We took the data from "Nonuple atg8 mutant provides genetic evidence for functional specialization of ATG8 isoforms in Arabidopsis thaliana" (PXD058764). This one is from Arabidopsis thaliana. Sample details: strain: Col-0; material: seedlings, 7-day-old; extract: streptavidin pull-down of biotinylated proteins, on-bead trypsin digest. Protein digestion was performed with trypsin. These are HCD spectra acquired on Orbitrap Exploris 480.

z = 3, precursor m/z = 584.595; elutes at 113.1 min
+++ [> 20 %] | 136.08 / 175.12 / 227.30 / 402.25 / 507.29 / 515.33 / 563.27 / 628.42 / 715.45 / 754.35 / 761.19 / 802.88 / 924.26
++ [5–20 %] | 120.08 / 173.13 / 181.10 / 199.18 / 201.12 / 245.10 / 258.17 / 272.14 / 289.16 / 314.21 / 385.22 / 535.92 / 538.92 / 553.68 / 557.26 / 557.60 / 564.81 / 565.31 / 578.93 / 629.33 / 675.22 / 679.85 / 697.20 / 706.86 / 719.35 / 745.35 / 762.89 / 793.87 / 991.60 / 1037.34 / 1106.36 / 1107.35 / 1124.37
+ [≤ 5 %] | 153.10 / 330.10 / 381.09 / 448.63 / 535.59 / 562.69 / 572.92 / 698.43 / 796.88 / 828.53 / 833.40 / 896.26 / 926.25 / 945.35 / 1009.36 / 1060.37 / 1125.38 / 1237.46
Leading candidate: M(+15.99)PC(+45.99)TEDYLSLILNR, carrying a sodium ion in place of a proton (+21.982 Da) at an undetermined site - highly likely
Taxon: Bos taurus
Measured neutral mass: 1750.763 Da
Explained peaks:
mz,ion
175.12,y1 +R
289.16,y2 +N
402.25,y3 +L
515.33,y4 +I
258.17,y4++
628.42,y5 +L
715.45,y6 +S
828.53,y7 +L
991.60,y8 +Y
564.81,y9++ +D(+21.98)
629.33,y10++ +E
679.85,y11++ +T
754.35,y12++ +C(+45.99)
802.88,y13++ +P
535.59,y13+++
245.10,b2 +M(+15.99)P
761.19,b6
924.26,b7 +Y
1037.34,b8 +L
1124.37,b9 +S
1237.46,b10 +L
272.14,y2-NH3
385.22,y3-NH3
698.43,y6-NH3
745.35,y12-H2O++
793.87,y13-H2O++
181.10,b2-CH4SO
330.10,b3-CH4SO
697.20,b6-CH4SO
1060.37,b9-CH4SO
1106.36,b9-H2O
896.26,a7
563.27,parent-CH4SO+++
173.13,internal LS-CO
201.12,internal LS
314.21,internal LSL
136.08,imm. Y
535.92,y13+++ isotope
565.31,y9++ isotope